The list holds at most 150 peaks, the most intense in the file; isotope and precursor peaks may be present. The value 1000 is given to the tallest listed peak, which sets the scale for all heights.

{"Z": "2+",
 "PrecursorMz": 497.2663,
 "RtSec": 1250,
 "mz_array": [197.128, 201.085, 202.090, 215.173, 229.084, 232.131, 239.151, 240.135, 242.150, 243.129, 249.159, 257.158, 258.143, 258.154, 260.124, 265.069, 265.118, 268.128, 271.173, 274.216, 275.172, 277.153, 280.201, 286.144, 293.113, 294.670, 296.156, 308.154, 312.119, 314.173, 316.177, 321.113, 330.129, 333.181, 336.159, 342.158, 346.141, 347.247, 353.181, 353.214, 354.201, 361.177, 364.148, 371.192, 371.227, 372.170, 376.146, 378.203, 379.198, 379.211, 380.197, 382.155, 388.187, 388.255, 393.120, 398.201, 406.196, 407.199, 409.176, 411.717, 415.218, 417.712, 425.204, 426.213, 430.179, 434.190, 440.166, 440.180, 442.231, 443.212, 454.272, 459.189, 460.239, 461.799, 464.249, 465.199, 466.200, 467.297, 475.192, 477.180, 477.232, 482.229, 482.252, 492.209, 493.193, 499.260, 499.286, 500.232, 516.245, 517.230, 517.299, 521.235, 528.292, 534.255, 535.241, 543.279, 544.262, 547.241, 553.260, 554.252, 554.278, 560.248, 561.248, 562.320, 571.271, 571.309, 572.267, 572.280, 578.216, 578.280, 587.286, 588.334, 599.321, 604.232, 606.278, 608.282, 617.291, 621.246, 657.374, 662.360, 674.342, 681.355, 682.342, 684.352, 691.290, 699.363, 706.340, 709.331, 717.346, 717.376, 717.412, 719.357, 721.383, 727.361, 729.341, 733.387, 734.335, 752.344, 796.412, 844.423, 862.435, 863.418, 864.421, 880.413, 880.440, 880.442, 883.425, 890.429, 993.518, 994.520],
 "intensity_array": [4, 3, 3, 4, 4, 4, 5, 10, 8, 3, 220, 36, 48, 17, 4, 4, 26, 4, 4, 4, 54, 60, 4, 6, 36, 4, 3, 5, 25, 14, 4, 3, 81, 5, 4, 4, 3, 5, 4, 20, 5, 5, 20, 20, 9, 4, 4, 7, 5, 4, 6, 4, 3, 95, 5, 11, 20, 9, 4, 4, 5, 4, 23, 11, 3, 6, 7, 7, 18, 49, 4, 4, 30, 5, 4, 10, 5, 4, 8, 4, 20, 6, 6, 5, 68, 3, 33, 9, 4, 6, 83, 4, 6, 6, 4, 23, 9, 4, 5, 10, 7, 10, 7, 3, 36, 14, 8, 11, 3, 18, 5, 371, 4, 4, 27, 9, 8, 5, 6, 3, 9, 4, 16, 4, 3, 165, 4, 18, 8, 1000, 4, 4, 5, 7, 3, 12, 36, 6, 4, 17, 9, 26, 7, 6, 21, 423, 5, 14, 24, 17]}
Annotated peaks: y2 +QK = 275.172 | y3 +L = 388.255 | y4 +E = 517.299 | y5 +A = 588.334 | y5^2 = 294.670 | y6 +E = 717.376 | y7 +Y = 880.442 | b2 +LY = 277.153 | b3 +E = 406.196 | b4 +A = 477.232 | b5 +E = 606.278 | b6 +L = 719.357 | y2-H2O = 257.158 | y2-NH3 = 258.143 | y3-NH3 = 371.227 | y4-H2O = 499.286 | y5-NH3 = 571.309 | y6-H2O = 699.363 | y7-H2O = 862.435 | y7-NH3 = 863.418 | b3-H2O = 388.187 | a2 = 249.159 | a3 = 378.203 | a5 = 578.280 | precursor = 993.518 | int(EA) = 201.085 | int(LQ) = 242.150 | int(YE-CO) = 265.118 | int(YE) = 293.113 | int(EAE-H2O) = 312.119 | int(AEL) = 314.173 | int(EAE) = 330.129 | int(YEA-H2O) = 346.141 | int(ELQ-H2O) = 353.181 | int(YEA) = 364.148 | int(ELQ) = 371.192 | int(AELQ) = 442.231 | int(EAEL) = 443.212 | int(YEAE) = 493.193 | b3+i = 407.199 | y7-NH3+i = 864.421 | precursor+i = 994.520
Peptide: LYEAELQK
Posterior probability: 0.99
Elemental formula: C45H72N10O15 | Bond coverage: 6 of 7 | Protein: Peptide chain release factor 2 (prfB, B8GWM3) | Location: 290-297 | Organism: Caulobacter vibrioides

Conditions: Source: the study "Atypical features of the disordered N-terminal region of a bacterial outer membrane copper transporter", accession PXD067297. organism=Caulobacter vibrioides NA1000. The sample: strain: NA1000; medium: PYE. The digesting enzyme was trypsin. Spectra from timsTOF Pro.